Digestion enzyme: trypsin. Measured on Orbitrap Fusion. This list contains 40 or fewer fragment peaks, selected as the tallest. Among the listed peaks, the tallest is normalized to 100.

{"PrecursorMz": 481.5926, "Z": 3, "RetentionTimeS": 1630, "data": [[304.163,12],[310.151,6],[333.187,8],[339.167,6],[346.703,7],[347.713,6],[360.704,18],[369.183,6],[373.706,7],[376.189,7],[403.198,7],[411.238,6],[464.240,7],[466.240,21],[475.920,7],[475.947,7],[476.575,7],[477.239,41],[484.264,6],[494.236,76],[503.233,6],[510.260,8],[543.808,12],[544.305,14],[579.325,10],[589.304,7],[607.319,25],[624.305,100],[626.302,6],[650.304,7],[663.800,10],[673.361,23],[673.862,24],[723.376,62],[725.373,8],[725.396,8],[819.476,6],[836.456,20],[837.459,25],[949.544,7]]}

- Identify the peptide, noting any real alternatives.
  PSTAHILVFTSNR
Confidence: confident, 99%

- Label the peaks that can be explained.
  y3 (376.189) | y4 (477.239) | y5 (624.305) | y6 (723.376) | y7 (836.456) | y8 (949.544) | y9²⁺ (543.808) | y10²⁺ (579.325) | y12²⁺ (673.361) | b5 (494.236) | b6 (607.319) | b6²⁺ (304.163) | b7²⁺ (360.704) | b8 (819.476) | b4-H2O (339.167) | b6-H2O (589.304) | a5 (466.240) | p-NH3³⁺ (475.920) | int(TAH) (310.151) | y9²⁺ M+1 (544.305) | y12²⁺ M+1 (673.862)

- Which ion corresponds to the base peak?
  That's y5 at m/z 624.305, in other words the last 5 residues (FTSNR), charge 1+.

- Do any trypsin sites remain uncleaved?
  Zero.

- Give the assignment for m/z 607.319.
  The signal at m/z 607.319 corresponds to b6, namely the first 6 residues (PSTAHI), charge 1+.

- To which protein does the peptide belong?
  Pyruvate kinase (NU08_0745, A0A444W269, Flavobacterium anhuiense), residues 396 to 408 (shared; other genes: 1).